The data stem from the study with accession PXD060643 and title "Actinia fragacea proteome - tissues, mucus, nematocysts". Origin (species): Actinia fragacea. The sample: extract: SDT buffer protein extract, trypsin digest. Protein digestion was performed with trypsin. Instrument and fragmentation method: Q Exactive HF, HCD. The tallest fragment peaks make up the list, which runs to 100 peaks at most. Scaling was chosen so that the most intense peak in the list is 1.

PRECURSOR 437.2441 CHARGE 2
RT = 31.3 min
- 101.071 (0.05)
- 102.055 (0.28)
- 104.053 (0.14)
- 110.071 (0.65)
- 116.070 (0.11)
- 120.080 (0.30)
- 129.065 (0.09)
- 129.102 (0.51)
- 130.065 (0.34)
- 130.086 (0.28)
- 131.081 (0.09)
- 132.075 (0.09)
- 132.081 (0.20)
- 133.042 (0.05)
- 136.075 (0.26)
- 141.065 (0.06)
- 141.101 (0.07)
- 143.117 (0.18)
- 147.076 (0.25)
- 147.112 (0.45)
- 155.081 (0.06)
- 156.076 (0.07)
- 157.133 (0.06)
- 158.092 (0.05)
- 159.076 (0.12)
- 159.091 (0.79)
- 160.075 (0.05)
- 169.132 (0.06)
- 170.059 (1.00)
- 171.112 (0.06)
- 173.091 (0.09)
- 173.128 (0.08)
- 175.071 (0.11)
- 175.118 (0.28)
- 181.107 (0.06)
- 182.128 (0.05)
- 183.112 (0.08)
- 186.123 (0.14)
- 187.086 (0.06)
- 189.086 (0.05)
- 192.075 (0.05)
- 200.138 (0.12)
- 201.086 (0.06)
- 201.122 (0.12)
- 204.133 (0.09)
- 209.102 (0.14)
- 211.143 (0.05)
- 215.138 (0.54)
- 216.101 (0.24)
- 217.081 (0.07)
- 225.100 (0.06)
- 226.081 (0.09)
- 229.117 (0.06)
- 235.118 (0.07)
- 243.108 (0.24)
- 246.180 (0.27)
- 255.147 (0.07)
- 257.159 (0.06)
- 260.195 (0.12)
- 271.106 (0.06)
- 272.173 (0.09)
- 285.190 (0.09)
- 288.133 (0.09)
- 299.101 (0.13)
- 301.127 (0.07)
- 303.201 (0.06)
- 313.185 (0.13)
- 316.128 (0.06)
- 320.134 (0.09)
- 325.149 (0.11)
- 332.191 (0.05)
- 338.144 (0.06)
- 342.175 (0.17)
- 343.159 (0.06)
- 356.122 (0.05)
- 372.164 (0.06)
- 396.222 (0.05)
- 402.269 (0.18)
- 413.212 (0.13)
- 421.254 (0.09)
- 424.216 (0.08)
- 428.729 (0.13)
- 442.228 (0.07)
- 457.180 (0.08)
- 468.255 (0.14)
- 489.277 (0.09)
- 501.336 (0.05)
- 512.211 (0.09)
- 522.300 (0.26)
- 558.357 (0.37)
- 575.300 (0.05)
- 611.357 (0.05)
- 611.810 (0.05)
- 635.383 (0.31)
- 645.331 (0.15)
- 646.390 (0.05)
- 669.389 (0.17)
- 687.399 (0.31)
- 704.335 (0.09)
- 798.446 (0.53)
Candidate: WEGVGVVK - firm
Precursor error: -2.2 ppm | Share of listed intensity explained: 27% | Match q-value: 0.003 | Protein match: Nucleoside diphosphate kinase (LOC116297553, A0A6P8IAB7) | Protein positions: 159-166 | Observed mass: 872.474 Da | Order not shown by the fragments: G5-V6
Fragment assignments: 102.055 = E immonium; 129.102 = y(1)-H2O; 130.086 = y(1)-NH3; 147.112 = y(1); 159.091 = W immonium; 246.180 = y(2); 288.133 = a(2); 313.185 = int(GVGV); 316.128 = b(2); 343.159 = int(EGVG); 402.269 = y(4); 428.729 = precursor-NH3(2+); 501.336 = y(5); 558.357 = y(6); 669.389 = y(7)-H2O; 687.399 = y(7)